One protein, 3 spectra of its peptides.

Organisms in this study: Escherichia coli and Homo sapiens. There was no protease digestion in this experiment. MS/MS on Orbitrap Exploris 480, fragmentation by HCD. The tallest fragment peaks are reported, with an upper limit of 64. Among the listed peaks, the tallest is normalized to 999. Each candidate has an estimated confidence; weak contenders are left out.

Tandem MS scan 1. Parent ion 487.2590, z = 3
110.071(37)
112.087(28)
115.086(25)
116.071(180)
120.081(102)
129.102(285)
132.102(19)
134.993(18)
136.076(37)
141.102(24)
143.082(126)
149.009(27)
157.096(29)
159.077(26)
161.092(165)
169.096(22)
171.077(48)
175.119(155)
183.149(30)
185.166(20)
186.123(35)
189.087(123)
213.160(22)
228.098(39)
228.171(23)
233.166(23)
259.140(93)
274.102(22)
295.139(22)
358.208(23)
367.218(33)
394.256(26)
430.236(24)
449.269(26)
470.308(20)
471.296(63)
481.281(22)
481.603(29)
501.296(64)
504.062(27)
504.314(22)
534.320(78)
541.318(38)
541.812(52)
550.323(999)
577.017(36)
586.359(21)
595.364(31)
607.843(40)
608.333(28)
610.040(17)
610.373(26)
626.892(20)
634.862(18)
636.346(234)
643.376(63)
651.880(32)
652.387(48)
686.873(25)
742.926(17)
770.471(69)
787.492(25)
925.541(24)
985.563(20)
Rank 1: STGDPSQPVRLFR
Assignment confidence: 99%
Peak assignments:
ion	m/z
y(1)	175.119
y(6)	787.492
y(6)++	394.256
y(9)++	550.323
y(10)++	607.843
y(11)++	636.346
y(12)++	686.873
b(2)	189.087
y(6)-NH3	770.471
y(8)-NH3	985.563
y(9)-H2O++	541.318
y(9)-NH3++	541.812
b(2)-H2O	171.077
b(3)-H2O	228.098
a(2)	161.092
int TG	159.077
int TGD	274.102
R-NH3 immonium	112.087
F immonium	120.081

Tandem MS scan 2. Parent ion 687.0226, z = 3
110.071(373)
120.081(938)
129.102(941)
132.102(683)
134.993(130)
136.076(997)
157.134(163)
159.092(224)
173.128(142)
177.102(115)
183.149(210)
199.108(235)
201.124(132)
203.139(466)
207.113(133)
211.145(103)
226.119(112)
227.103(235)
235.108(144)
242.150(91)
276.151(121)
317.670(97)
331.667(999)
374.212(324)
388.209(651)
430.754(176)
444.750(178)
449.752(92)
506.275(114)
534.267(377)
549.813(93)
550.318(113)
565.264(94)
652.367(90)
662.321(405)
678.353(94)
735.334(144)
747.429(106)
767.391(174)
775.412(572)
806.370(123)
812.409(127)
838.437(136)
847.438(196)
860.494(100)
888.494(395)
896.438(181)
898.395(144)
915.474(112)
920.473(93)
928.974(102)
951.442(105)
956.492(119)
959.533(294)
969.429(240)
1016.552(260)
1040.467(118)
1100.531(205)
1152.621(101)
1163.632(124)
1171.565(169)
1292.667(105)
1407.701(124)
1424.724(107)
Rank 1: PEGLHQLLAGFEDKSAYAL
Assignment confidence: 99%
Peak assignments:
ion	m/z
y(1)	132.102
y(2)	203.139
y(6)	652.367
y(7)	767.391
y(8)	896.438
y(10)	1100.531
y(11)	1171.565
b(2)	227.103
b(5)	534.267
b(6)	662.321
b(6)++	331.667
b(7)	775.412
b(7)++	388.209
b(8)	888.494
b(8)++	444.750
b(9)	959.533
b(10)	1016.552
b(11)	1163.632
b(12)	1292.667
b(13)	1407.701
b(16)++	847.438
a(2)	199.108
a(5)	506.275
a(8)	860.494
int AY-CO	207.113
int AY	235.108
int QL	242.150
H immonium	110.071
F immonium	120.081
Y immonium	136.076

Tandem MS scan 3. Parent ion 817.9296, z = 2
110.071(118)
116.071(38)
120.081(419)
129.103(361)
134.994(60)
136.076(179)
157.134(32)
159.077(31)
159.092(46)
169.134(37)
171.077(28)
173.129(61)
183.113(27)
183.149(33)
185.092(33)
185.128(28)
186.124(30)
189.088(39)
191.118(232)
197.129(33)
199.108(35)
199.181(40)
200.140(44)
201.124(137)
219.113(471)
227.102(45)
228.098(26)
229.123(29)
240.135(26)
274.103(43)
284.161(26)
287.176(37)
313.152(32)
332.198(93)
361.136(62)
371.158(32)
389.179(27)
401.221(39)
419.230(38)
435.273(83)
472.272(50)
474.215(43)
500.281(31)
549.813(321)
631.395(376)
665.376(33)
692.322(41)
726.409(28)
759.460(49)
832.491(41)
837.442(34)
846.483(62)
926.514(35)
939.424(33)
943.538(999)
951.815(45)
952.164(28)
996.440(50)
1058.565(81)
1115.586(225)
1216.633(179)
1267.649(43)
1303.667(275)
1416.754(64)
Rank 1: FALSTGDPSQPVRLF
Assignment confidence: 99%
Peak assignments:
ion	m/z
y(3)	435.273
y(5)	631.395
y(6)	759.460
y(7)	846.483
y(8)	943.538
y(8)++	472.272
y(9)	1058.565
y(10)	1115.586
y(11)	1216.633
y(12)	1303.667
y(13)	1416.754
b(2)	219.113
b(3)	332.198
b(4)	419.230
b(7)	692.322
y(8)-NH3	926.514
b(4)-H2O	401.221
a(2)	191.118
int AL-CO	157.134
int TG	159.077
int PV-CO	169.134
int ST-H2O	171.077
int LS-CO	173.129
int LS-H2O	183.113
int PS	185.092
int AL	185.128
int ST	189.088
int PV	197.129
int LS	201.124
int TGD	274.103
int PSQ	313.152
int STGD	361.136
int TGDP	371.158
int PSQPVR	665.376
F immonium	120.081

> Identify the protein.
Inosine triphosphate pyrophosphatase (ITPA, Q9BY32, Homo sapiens).

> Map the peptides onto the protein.
PEGLHQLLAGFEDKSAYAL (97-115), FALSTGDPSQPVRLF (118-132), STGDPSQPVRLFR (121-133).

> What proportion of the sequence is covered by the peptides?
18%, that is 35 of 194 residues.